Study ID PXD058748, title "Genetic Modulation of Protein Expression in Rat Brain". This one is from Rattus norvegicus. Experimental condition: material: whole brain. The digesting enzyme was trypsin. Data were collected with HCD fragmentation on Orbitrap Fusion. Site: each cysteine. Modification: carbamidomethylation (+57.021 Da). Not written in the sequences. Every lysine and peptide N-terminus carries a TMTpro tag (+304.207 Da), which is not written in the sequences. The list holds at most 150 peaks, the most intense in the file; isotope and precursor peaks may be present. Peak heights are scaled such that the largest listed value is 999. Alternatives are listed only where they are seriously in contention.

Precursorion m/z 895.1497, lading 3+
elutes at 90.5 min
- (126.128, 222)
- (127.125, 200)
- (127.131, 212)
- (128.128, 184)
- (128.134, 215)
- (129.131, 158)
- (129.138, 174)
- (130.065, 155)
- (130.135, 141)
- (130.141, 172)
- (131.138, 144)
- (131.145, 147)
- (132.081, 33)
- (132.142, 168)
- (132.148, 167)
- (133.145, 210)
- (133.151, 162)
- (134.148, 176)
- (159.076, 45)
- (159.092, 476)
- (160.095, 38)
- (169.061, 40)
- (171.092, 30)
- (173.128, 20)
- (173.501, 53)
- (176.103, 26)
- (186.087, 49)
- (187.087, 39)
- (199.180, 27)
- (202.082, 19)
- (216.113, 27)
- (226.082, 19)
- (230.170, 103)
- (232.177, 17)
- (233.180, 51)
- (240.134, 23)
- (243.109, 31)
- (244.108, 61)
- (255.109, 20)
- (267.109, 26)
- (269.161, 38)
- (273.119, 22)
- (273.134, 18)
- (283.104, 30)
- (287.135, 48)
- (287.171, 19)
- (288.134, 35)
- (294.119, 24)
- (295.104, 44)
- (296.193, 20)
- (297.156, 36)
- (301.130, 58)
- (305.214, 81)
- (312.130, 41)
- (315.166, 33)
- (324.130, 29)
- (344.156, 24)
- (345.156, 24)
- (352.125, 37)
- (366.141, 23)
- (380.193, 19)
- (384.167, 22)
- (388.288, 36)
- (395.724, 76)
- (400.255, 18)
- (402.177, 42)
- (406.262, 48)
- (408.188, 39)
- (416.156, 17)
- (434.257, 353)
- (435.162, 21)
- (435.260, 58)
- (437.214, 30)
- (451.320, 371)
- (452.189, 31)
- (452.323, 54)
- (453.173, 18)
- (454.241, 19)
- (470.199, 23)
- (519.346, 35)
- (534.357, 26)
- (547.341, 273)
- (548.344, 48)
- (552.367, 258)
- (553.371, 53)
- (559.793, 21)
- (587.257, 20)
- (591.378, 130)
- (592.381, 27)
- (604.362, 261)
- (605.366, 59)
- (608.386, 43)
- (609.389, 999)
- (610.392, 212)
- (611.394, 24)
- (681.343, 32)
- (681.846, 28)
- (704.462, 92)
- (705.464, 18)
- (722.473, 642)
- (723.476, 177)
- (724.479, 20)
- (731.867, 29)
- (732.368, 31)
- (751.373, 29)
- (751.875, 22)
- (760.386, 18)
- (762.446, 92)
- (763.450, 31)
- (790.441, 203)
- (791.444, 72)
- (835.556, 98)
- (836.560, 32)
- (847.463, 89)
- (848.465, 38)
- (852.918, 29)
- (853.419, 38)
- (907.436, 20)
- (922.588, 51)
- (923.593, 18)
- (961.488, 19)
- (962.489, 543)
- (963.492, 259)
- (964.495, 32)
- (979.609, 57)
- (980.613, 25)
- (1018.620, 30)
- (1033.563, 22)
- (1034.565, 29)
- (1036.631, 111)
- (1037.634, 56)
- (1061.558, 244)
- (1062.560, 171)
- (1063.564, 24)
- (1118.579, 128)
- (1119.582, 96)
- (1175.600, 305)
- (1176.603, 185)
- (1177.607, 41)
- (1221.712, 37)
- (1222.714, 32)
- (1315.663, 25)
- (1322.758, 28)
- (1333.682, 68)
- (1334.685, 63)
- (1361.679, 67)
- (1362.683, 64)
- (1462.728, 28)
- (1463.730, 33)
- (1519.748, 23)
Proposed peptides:
1. EIGWGDVGGWTGQGGSILGTK: secure, 99%
Modifications: only the fixed ones
Formula: C108[13C]14H189N27[15N]4O36
Theoretical neutral mass: 2682.4263 Da
Matched intensity: 86%
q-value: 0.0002
Protein match: ATP-dependent 6-phosphofructokinase, platelet type (Pfkp, P47860)
Species: Rattus norvegicus
Measured neutral mass: 2682.427 Da
Order not fixed by the main ion series: none
Peaks accounted for: y3 at 609.39; y4 at 722.47; b6 at 962.49; imm W at 159.09; y1 at 451.32; b1 at 434.26; b9 at 1175.60; b2 at 547.34; b3 at 604.36; b6 M+1 at 963.49; y2 at 552.37; b7 at 1061.56; reporter ion at 126.13; reporter ion at 128.13; reporter ion at 127.13; y3 M+1 at 610.39; reporter ion at 133.15; b4 at 790.44; reporter ion at 127.13; b9 M+1 at 1176.60; reporter ion at 128.13; y4 M+1 at 723.48; reporter ion at 134.15; reporter ion at 129.14; reporter ion at 130.14; b7 M+1 at 1062.56; reporter ion at 132.14; reporter ion at 132.15; reporter ion at 133.15; reporter ion at 129.13; reporter ion at 131.15; reporter ion at 131.14; reporter ion at 130.14; y3-18 at 591.38; b8 at 1118.58; y8 at 1036.63; y5 at 835.56; b8 M+1 at 1119.58; a4 at 762.45; y4-18 at 704.46; b5 at 847.46; whole tag at 305.21; b4 M+1 at 791.44; a10 at 1333.68; b10 at 1361.68; b10 M+1 at 1362.68; a10 M+1 at 1334.69; internal GW at 244.11; b3 M+1 at 605.37; b1 M+1 at 435.26; internal GWG at 301.13; y7 at 979.61; y8 M+1 at 1037.63; y1 M+1 at 452.32; y2 M+1 at 553.37; y6 at 922.59; internal GQ at 186.09; a1 at 406.26; internal TGQ at 287.14; b2 M+1 at 548.34; internal TG at 159.08; internal GGWT at 402.18; b9 M+2 at 1177.61; b5 M+1 at 848.47; imm W M+1 at 160.10; y10 at 1221.71; internal WT at 288.13; a2 at 519.35; b11 M+1 at 1463.73; internal GGSI at 315.17; y5 M+1 at 836.56; y10 M+1 at 1222.71; b6 M+2 at 964.50; a4 M+1 at 763.45; internal GQG at 243.11; y8-18 at 1018.62; y11 at 1322.76; b11 at 1462.73; internal GW-28 at 216.11; y3-18 M+1 at 592.38; y2-18 at 534.36; y7 M+1 at 980.61; b7 M+2 at 1063.56; y3 M+2 at 611.39; internal TGQG at 344.16; internal GWT at 345.16; b12 at 1519.75; a7 at 1033.56; y3-18^2 at 296.19; y4 M+2 at 724.48; internal GGS at 202.08; y6 M+1 at 923.59; y4-18 M+1 at 705.46; internal GWGD at 416.16